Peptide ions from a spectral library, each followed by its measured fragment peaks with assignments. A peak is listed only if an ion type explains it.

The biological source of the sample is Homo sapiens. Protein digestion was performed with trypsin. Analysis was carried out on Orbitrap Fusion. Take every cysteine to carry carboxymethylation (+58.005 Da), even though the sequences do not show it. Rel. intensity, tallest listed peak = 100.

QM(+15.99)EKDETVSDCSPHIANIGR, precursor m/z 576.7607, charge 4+
[
(110.071 22) "imm H"
(171.114 9) "IG internal"
(175.120 17) "y1"
(203.067 11) "SD internal"
(232.140 10) "y2"
(235.118 8) "PH internal"
(390.731 17) "y7 2+"
(430.675 9) "b7-H2O 2+"
(431.178 10) "b7-H2O 2+ isotope"
(439.255 40) "y8 2+"
(459.269 16) "y4"
(530.308 51) "y5"
(554.272 9) "y10-H2O 2+"
(563.278 31) "y10 2+"
(643.387 21) "y6"
(664.311 100) "y12 2+"
(713.846 17) "y13 2+"
(780.455 11) "y7"
(877.504 29) "y8"
]
Match confidence: 99%

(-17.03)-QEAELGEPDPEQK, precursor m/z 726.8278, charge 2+
[
(129.103 4) "y1-H2O"
(130.087 3) "y1-NH3"
(147.113 3) "y1"
(171.114 5) "LG internal"
(187.072 6) "GE internal"
(201.088 67) "EA internal"
(213.089 4) "a2"
(225.126 3) "EL-H2O internal"
(227.103 8) "EP internal"
(241.083 6) "b2"
(243.136 3) "EL internal"
(257.161 4) "y2-H2O"
(258.147 7) "y2-NH3"
(275.174 12) "y2"
(284.125 14) "a3"
(300.157 10) "ELG internal"
(312.121 47) "b3"
(314.173 9) "AEL internal"
(355.164 12) "PEQ internal"
(413.169 12) "a4"
(423.152 6) "b4-H2O"
(439.185 7) "EPDP internal"
(441.165 52) "b4"
(484.248 4) "y4-NH3"
(501.270 100) "y4"
(536.241 7) "b5-H2O"
(554.252 11) "b5"
(567.244 6) "PDPEQ internal"
(611.274 7) "b6"
(616.289 3) "y5"
(695.342 4) "y6-H2O"
(713.351 99) "y6"
(824.391 5) "y7-H2O"
(825.379 4) "y7-NH3"
(842.405 7) "y7"
(882.402 3) "y8-NH3"
(899.415 63) "y8"
(1012.500 16) "y9"
]
Match confidence: 99%

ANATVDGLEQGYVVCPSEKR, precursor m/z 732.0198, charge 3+
[
(136.076 27) "imm Y"
(158.093 17) "a2"
(169.061 18) "b2-NH3"
(173.093 18) "AT internal"
(175.120 18) "y1"
(186.088 100) "b2"
(240.098 12) "b3-NH3"
(257.127 22) "b3"
(303.216 27) "y2"
(340.163 39) "b4-H2O"
(341.149 16) "b4-NH3"
(358.174 15) "b4"
(439.231 15) "b5-H2O"
(616.348 55) "y5"
(717.847 13) "y12-H2O 2+"
(726.845 21) "y12 2+"
(777.361 88) "y6"
(811.906 17) "y14 2+"
(812.405 28) "y14 2+ isotope"
(869.422 41) "y15 2+"
(869.919 51) "y15 2+ isotope"
(876.432 82) "y7"
(918.956 34) "y16 2+"
(969.470 16) "y17 2+"
(975.486 96) "y8"
(1005.000 19) "y18 2+"
(1138.536 14) "y9"
(1195.588 47) "y10"
(1323.634 23) "y11"
]
Match confidence: 99%